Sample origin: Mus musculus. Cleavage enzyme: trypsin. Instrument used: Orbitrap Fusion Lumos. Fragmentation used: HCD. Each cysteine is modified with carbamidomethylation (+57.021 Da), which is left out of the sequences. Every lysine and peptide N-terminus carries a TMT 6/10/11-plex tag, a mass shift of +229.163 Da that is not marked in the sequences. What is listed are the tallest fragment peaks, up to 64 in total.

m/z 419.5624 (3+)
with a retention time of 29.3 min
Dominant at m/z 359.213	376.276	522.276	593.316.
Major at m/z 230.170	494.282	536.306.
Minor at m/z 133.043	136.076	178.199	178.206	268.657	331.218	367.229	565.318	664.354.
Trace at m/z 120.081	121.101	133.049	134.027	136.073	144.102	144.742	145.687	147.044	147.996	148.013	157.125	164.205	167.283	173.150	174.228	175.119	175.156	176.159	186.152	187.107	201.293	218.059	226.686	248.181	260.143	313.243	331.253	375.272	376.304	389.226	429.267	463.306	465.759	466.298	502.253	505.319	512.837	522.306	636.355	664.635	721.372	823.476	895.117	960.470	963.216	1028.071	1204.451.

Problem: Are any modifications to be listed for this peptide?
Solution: Negative.

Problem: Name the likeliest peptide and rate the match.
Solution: EYAAGCK
Match confidence: confident, 98%

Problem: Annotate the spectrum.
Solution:
133.043: immonium C(cam)
136.076: immonium Y
218.059: int. GC
230.170: cleaved tag
260.143: y2-NH3++
268.657: y2++
331.218: a1+
359.213: b1+
376.276: y1+
494.282: a2+
522.276: b2+
536.306: y2+
565.318: a3+
593.316: b3+
636.355: a4+
664.354: b4+
721.372: b5+

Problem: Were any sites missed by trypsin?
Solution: None present.

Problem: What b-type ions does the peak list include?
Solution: b1, b2, b3, b4 and b5.